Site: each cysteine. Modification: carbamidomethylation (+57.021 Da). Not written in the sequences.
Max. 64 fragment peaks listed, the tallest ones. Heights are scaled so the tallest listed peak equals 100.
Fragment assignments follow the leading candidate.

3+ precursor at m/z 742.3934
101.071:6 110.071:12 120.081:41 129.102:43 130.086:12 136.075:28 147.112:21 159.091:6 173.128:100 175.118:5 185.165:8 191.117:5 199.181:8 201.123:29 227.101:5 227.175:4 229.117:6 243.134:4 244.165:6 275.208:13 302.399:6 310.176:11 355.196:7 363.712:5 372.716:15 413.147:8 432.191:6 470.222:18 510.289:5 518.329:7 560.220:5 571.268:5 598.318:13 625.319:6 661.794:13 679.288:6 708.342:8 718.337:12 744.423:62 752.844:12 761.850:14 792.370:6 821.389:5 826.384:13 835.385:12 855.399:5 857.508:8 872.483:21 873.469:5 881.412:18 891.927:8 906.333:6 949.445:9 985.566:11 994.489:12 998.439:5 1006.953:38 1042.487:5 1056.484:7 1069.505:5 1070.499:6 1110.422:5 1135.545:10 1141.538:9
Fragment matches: 147.11 (y1 +K), 244.17 (y2 +P), 872.48 (y8), 985.57 (y9 +L), 881.41 (b7), 994.49 (b8 +I), 1141.54 (b9 +M[+15.9949]), 571.27 (b9++), 129.10 (y1-H2O), 130.09 (y1-NH3), 120.08 (Imm-F)
Best hit: FRIDFSDIM[+15.9949]VLGDINTKPK (0.90)
Formula: C100H161N25O30S | Error: +1.0 ppm | Explained intensity: 24% | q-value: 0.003 | Stretches of unproven order: F1-D7, G12-K17

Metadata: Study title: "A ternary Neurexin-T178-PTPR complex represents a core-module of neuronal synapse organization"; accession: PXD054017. The study's record names Mus musculus and Rattus norvegicus. Sample details: material: brain membrane fraction; treatment: none (input membranes); method: Q Exactive HF-X, HCD top25. Protein cleavage by trypsin. Acquired with HCD fragmentation.